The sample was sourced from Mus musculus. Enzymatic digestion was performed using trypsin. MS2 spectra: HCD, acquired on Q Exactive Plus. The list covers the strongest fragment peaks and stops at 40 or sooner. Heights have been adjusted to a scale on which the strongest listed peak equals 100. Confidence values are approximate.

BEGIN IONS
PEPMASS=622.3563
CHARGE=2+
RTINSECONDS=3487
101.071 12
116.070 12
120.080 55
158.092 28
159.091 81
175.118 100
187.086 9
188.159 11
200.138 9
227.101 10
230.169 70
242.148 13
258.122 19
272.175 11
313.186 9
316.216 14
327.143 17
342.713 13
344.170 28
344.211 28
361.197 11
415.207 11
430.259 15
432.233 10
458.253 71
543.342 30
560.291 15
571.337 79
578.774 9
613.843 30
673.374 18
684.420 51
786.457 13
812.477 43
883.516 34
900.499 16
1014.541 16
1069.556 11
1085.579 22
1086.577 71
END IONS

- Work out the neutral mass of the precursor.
  It is 1242.698 Da, since (m/z − 1.00728) × 2 gives that value.

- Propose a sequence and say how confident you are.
  (tmt)-NNIIQAWR (0.99)

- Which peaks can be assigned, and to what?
  y1 175.118 | y2 361.197 | y3 432.233 | y4 560.291 | y5 673.374 | y6 786.457 | y7 900.499 | b1 344.211 | b2 458.253 | b3 571.337 | b4 684.420 | b5 812.477 | b6 883.516 | y1-NH3 158.092 | y2-NH3 344.170 | y3-NH3 415.207 | a1 316.216 | a2 430.259 | a3 543.342 | parent-NH3²⁺ 613.843 | internal IQ 242.148 | internal AW 258.122 | internal IQA 313.186 | imm(Q) 101.071 | imm(W) 159.091 | tag ion 230.169

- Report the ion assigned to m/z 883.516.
  m/z 883.516 is identified as b6, representing the first 6 residues (NNIIQA), charge 1+.

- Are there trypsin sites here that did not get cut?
  The peptide contains none.

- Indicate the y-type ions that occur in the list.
  y1, y2, y3, y4, y5, y6 and y7.

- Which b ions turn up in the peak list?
  b1, b2, b3, b4, b5 and b6.